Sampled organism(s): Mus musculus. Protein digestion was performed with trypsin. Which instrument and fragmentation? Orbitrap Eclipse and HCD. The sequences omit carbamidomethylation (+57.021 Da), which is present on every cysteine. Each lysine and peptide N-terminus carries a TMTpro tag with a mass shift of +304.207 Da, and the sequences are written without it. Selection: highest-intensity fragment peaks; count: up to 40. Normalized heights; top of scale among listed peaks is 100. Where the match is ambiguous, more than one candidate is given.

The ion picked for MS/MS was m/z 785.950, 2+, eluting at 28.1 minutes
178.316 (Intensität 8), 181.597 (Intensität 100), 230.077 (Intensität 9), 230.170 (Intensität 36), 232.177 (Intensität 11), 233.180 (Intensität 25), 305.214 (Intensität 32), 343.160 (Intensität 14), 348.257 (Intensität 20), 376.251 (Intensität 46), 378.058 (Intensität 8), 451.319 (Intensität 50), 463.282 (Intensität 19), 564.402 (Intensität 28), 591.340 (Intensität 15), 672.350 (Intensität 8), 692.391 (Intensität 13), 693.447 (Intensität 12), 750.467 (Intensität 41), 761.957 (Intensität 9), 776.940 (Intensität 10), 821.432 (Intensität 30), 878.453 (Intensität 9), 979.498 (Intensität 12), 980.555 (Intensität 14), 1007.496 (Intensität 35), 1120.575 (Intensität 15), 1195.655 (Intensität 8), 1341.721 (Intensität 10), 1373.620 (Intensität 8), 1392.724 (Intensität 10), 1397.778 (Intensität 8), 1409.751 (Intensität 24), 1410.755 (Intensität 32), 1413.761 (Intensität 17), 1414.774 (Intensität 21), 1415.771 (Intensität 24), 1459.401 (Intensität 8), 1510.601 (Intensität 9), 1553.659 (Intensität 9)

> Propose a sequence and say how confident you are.
ASQTEGELK 99%

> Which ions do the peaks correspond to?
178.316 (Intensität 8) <?>, 181.597 (Intensität 100) <?>, 230.077 (Intensität 9) <?>, 230.170 (Intensität 36) <?>, 232.177 (Intensität 11) <?>, 233.180 (Intensität 25) <?>, 305.214 (Intensität 32) <intact tag>, 343.160 (Intensität 14) <?>, 348.257 (Intensität 20) <a_1>, 376.251 (Intensität 46) <b_1>, 378.058 (Intensität 8) <?>, 451.319 (Intensität 50) <y_1>, 463.282 (Intensität 19) <b_2>, 564.402 (Intensität 28) <y_2>, 591.340 (Intensität 15) <b_3>, 672.350 (Intensität 8) <?>, 692.391 (Intensität 13) <b_4>, 693.447 (Intensität 12) <y_3>, 750.467 (Intensität 41) <y_4>, 761.957 (Intensität 9) <?>, 776.940 (Intensität 10) <precursor-H2O++>, 821.432 (Intensität 30) <b_5>, 878.453 (Intensität 9) <b_6>, 979.498 (Intensität 12) <a_7>, 980.555 (Intensität 14) <y_6>, 1007.496 (Intensität 35) <b_7>, 1120.575 (Intensität 15) <b_8>, 1195.655 (Intensität 8) <y_8>, 1341.721 (Intensität 10) <?>, 1373.620 (Intensität 8) <?>, 1392.724 (Intensität 10) <?>, 1397.778 (Intensität 8) <?>, 1409.751 (Intensität 24) <?>, 1410.755 (Intensität 32) <?>, 1413.761 (Intensität 17) <?>, 1414.774 (Intensität 21) <?>, 1415.771 (Intensität 24) <?>, 1459.401 (Intensität 8) <?>, 1510.601 (Intensität 9) <?>, 1553.659 (Intensität 9) <?>

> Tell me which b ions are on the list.
b1, b2, b3, b4, b5, b6, b7 and b8.